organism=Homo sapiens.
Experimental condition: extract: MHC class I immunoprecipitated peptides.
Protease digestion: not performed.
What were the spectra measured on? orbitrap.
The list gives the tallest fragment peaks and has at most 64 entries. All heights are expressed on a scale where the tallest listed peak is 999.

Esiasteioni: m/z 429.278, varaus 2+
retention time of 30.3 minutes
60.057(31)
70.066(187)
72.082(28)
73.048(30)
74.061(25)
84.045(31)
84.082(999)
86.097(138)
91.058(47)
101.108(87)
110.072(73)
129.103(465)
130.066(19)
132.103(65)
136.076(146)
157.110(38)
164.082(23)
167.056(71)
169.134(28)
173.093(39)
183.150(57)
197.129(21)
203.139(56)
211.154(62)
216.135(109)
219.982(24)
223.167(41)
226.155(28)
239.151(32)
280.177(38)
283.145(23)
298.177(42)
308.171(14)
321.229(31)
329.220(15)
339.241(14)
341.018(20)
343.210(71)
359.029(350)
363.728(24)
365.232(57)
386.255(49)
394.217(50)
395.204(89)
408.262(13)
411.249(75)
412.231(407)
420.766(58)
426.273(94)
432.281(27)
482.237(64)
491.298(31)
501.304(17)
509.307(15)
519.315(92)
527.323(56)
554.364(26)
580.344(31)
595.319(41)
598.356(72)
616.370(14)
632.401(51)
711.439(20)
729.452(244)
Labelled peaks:
132.103  y1
203.139  y2
432.281  y4
519.315  y5
632.401  y6
729.452  y7
365.232  y7^2
226.155  b2
339.241  b3
426.273  b4
554.364  b5
363.728  b7^2
501.304  y5-H2O
711.439  y7-H2O
321.229  b3-H2O
408.262  b4-H2O
101.108  a1
420.766  parent-NH3^2
298.177  int PLS
329.220  int LSK
527.323  int PLSKT
598.356  int PLSKTA
70.066  immonium P
74.061  immonium T
84.082  immonium K-NH3
86.097  immonium L/I
ID: KPLSKTAL (secure, 99%)
Modifications: none
Calculated monoisotopic mass: 856.5382 Da
Bonds covered: 7 of 7
Organism: Homo sapiens
Precursor neutral mass: 856.541 Da
Order not fixed by the main ion series: none